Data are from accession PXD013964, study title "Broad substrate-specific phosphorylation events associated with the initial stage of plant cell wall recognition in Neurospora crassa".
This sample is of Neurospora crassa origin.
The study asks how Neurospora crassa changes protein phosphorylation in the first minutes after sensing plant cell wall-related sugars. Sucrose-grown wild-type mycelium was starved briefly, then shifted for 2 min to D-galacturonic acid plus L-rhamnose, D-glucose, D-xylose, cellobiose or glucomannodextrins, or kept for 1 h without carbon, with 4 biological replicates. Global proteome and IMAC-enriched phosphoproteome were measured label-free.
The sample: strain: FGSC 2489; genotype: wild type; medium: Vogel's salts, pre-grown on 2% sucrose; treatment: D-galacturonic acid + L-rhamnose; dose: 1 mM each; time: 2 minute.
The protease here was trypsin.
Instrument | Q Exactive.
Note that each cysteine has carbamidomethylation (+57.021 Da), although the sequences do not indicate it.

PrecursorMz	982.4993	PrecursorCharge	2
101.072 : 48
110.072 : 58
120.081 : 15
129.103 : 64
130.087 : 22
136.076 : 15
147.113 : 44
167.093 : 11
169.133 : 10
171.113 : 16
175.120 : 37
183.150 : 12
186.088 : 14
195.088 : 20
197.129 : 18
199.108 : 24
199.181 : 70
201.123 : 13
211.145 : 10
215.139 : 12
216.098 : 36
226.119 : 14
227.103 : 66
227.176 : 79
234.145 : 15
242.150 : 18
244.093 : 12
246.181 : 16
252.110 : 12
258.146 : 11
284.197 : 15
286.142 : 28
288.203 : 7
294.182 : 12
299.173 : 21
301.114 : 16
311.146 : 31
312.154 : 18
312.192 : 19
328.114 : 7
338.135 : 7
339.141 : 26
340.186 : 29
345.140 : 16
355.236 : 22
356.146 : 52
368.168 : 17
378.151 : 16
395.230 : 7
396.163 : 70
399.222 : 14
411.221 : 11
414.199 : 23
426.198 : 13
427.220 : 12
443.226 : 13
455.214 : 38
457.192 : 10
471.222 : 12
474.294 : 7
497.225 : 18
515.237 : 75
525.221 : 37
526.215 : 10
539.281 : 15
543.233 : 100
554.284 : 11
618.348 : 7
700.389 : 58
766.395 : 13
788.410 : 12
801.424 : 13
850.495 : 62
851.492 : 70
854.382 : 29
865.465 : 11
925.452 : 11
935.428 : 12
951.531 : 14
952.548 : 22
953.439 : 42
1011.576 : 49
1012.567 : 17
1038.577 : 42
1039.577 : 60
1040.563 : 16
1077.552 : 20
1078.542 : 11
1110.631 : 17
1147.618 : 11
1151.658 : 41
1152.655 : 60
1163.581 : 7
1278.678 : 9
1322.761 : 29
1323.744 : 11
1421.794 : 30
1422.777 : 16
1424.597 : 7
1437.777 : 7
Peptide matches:
  SGGHGFPVDVPLTPEEVVK | 0.90
PTMs: none
Calculated monoisotopic mass: 1963.0051 Da
Intensity explained: 42%
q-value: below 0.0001
Protein's organism: Neurospora crassa
Neutral mass: 1962.984 Da
Fragment annotation: immonium H = 110.072; immonium F = 120.081; y1-H2O = 129.103; y1-NH3 = 130.087; y1 = 147.113; y2 = 246.181; internal-GGH = 252.110; internal-PLT-H2O = 294.182; a4 = 311.146; internal-PVD = 312.154; internal-PLT = 312.192; internal-PEE-H2O = 338.135; b4 = 339.141; internal-PEE = 356.146; a5 = 368.168; b5-H2O = 378.151; b5 = 396.163; internal-PVDV = 411.221; internal-PEEV = 455.214; internal-TPEE = 457.192; y4 = 474.294; a6 = 515.237; b6-H2O = 525.221; b6 = 543.233; internal-PEEVV = 554.284; y6 = 700.389; y7 = 801.424; b9 = 854.382; a10 = 925.452; b10-H2O = 935.428; b10 = 953.439; y9 = 1011.576; y10 = 1110.631; b12 = 1163.581; y13 = 1421.794